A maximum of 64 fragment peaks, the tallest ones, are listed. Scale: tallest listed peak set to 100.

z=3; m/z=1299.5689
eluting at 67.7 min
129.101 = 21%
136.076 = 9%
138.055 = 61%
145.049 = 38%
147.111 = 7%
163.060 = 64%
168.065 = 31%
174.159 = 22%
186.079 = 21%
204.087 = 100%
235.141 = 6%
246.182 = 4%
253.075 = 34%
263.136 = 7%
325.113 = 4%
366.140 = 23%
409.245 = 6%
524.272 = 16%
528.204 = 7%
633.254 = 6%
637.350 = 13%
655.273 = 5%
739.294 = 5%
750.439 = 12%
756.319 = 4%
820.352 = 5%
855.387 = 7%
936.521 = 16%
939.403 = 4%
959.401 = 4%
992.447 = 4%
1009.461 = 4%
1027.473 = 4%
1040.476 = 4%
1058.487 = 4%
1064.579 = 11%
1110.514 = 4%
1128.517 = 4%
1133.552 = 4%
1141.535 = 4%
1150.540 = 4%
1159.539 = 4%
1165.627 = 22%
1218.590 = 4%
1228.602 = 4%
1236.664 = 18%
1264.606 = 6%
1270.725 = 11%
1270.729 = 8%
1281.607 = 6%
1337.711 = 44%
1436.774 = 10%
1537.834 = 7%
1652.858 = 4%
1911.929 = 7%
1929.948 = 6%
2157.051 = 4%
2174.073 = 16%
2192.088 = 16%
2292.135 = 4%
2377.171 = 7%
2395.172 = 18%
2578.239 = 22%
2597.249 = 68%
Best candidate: YVYN[+1702.5813]DTVTATQWLIDYVK at M+2, probable
Calculated mass: 3893.6651 Da; Bonds covered: 15 of 17; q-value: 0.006; Measured neutral mass: 3895.685 Da (M+2 peak)
Explained peaks:
129.101 = 21% <y1-H2O>
136.076 = 9% <imm(Y)>
138.055 = 61% <HexNAc fragment oxonium>
145.049 = 38% <?>
147.111 = 7% <y1>
163.060 = 64% <?>
168.065 = 31% <HexNAc-2H2O oxonium>
174.159 = 22% <?>
186.079 = 21% <HexNAc-H2O oxonium>
204.087 = 100% <HexNAc oxonium>
235.141 = 6% <a2>
246.182 = 4% <y2>
253.075 = 34% <?>
263.136 = 7% <b2>
325.113 = 4% <?>
366.140 = 23% <HexHexNAc oxonium>
409.245 = 6% <y3>
524.272 = 16% <y4>
528.204 = 7% <?>
633.254 = 6% <?>
637.350 = 13% <y5>
655.273 = 5% <b5>
739.294 = 5% <b6-NH3>
750.439 = 12% <y6>
756.319 = 4% <b6>
820.352 = 5% <?>
855.387 = 7% <b7>
936.521 = 16% <y7>
939.403 = 4% <b8-NH3>
959.401 = 4% <?>
992.447 = 4% <?>
1009.461 = 4% <b9-H2O>
1027.473 = 4% <b9>
1040.476 = 4% <?>
1058.487 = 4% <?>
1064.579 = 11% <y8>
1110.514 = 4% <b10-H2O>
1128.517 = 4% <b10>
1133.552 = 4% <?>
1141.535 = 4% <?>
1150.540 = 4% <?>
1159.539 = 4% <?>
1165.627 = 22% <y9>
1218.590 = 4% <?>
1228.602 = 4% <?>
1236.664 = 18% <y10>
1264.606 = 6% <?>
1270.725 = 11% <?>
1270.729 = 8% <?>
1281.607 = 6% <?>
1337.711 = 44% <y11>
1436.774 = 10% <y12>
1537.834 = 7% <y13>
1652.858 = 4% <y14>
1911.929 = 7% <y16-H2O>
1929.948 = 6% <y16>
2157.051 = 4% <?>
2174.073 = 16% <?>
2192.088 = 16% <Y0>
2292.135 = 4% <?>
2377.171 = 7% <?>
2395.172 = 18% <Y1>
2578.239 = 22% <?>
2597.249 = 68% <?>

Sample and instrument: The digest was prepared with trypsin.